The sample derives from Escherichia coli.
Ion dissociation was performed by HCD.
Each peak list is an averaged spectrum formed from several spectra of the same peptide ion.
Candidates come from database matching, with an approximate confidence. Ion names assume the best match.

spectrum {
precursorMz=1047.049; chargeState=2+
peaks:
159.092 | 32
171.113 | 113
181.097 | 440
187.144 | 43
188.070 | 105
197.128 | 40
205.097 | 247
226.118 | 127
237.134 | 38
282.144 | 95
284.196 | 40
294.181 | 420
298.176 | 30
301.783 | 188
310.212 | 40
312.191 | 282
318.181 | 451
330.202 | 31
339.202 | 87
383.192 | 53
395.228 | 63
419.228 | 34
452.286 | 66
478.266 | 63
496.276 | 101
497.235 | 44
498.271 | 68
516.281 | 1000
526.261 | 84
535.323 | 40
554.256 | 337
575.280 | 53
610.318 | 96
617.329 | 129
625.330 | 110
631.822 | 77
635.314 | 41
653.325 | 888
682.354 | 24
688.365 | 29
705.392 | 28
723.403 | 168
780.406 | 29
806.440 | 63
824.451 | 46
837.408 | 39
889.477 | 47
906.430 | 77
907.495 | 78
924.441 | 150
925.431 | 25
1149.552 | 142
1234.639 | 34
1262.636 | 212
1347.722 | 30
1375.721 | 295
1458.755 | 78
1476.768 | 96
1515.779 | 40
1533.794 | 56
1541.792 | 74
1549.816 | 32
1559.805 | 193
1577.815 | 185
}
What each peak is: 159.092 [imm. W], 197.128 [internal VP], 205.097 [y1], 226.118 [internal PQ], 237.134 [internal HV], 294.181 [internal PTL-H2O], 312.191 [internal PTL], 318.181 [y2], 339.202 [internal PQL], 419.228 [y3], 452.286 [internal PQLI], 497.235 [internal PSSPQ], 498.271 [y4-H2O], 516.281 [y4], 526.261 [a5], 554.256 [b5], 575.280 [b11++], 610.318 [internal PSSPQL], 617.329 [y5], 625.330 [a6], 631.822 [b12++], 635.314 [b6-H2O], 653.325 [b6], 688.365 [b13++], 780.406 [b15-H2O++], 837.408 [b8], 906.430 [b9-H2O], 924.441 [b9], 925.431 [b9 isotope], 1149.552 [b11], 1234.639 [a12], 1262.636 [b12], 1347.722 [a13], 1375.721 [b13], 1458.755 [b14-H2O], 1476.768 [b14], 1549.816 [a15], 1559.805 [b15-H2O], 1577.815 [b15]
Plausible peptides:
  SSELHVPSSPQLITTPTLW	confident, 99%
Theoretical neutral mass: 2092.0841 Da
Cleavages seen: 12 of 18